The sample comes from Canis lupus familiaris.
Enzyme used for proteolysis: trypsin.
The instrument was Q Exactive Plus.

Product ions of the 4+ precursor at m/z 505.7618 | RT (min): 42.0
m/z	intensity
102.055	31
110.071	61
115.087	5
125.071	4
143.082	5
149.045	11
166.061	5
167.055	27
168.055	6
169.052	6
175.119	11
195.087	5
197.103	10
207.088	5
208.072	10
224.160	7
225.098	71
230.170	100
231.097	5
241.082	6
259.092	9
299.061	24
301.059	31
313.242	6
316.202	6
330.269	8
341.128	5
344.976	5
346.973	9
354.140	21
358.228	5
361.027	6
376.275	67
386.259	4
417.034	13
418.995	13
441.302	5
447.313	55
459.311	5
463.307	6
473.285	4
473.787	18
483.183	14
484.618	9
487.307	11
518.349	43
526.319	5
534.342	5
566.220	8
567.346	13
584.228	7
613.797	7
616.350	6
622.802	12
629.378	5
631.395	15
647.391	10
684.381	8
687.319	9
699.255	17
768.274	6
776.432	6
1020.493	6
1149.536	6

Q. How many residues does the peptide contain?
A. The peptide is 14 residues long.

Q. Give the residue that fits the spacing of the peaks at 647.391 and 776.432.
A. Here the gap is 129.041, a match for glutamate (E) with its residue mass of 129.043.

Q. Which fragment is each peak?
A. 376.275: y1+ +K[TMT6plex]; 447.313: y2+ +A; 224.160: y2++; 518.349: y3+ +A; 647.391: y4+ +E; 776.432: y5+ +E; 567.346: y6++ +K[TMT6plex]; 225.098: b2+ +SH; 354.140: b3+ +E; 483.183: b4+ +E; 584.228: b5+ +T; 699.255: b6+ +D; 622.802: b9++ +STK[TMT6plex]; 687.319: b10++ +E; 629.378: y4-H2O+; 207.088: b2-H2O+; 566.220: b5-H2O+; 341.128: b6-H2O++; 768.274: b7-H2O+; 613.797: b9-H2O++; 197.103: a2+; 115.087: internal AA-CO; 143.082: internal AA; 231.097: internal ET; 241.082: internal EE-H2O; 259.092: internal EE; 441.302: internal TK[TMT6plex]-H2O; 459.311: internal TK[TMT6plex]; 487.307: internal K[TMT6plex]E; 616.350: internal K[TMT6plex]EE; 102.055: immonium E; 110.071: immonium H; 230.170: whole tag

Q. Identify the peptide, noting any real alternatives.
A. SHEETDSTK[TMT6plex]EEAAK[TMT6plex] (99%)

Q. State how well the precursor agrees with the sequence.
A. The deviation from the calculated m/z of 505.7613 is +0.9 ppm.